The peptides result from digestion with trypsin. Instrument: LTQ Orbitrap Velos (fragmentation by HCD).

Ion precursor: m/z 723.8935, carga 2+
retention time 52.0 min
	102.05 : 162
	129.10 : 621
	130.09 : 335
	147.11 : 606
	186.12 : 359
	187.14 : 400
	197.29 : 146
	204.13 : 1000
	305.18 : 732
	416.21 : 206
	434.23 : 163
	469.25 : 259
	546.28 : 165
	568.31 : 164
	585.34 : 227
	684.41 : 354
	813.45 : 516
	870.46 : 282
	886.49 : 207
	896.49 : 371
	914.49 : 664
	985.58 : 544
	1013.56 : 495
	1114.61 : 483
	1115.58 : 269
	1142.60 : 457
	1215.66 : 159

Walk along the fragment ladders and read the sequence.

Precursor record: m/z 723.8935 | charge 2+ | neutral mass 1445.772 Da.

y series, C-terminal end first, starting from the mass of water plus a proton (19.018):
y1 147.11: +128.09 = K
y2 204.13: +57.02 = G
y3 305.18: +101.05 = T
y4 434.23: +129.05 = E
Step from the last y ion to MH+: 1012.55 = an unresolved gap

The b series is read from the N-terminus and starts from a proton (1.007):
b 585.34: +584.33 = an unresolved gap
b 684.41: +99.07 = V
b 813.45: +129.04 = E
b 914.49: +101.04 = T
b 1013.56: +99.07 = V
b 1142.60: +129.04 = E
From the final b ion to the full peptide (MH+, water subtracted): 286.17 = an unresolved gap

Together the steps give [gap 584.33]VETVETGK, with each open stretch written as its mass.

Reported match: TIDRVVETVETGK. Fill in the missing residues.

Gap 584.33 -> TIDRV (584.328)
Whole peptide: calculated 1445.773 Da, measured 1445.772.

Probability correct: 0.99
Peak assignments: 102.05 = imm. E; 129.10 = y1-18; 130.09 = y1-17; 147.11 = y1; 186.12 = y2-18; 187.14 = a2; 204.13 = y2; 305.18 = y3; 416.21 = y4-18; 434.23 = y4; 469.25 = b4-17; 568.31 = b5-17; 585.34 = b5; 684.41 = b6; 813.45 = b7; 896.49 = b8-18; 914.49 = b8; 1013.56 = b9; 1114.61 = a10; 1142.60 = b10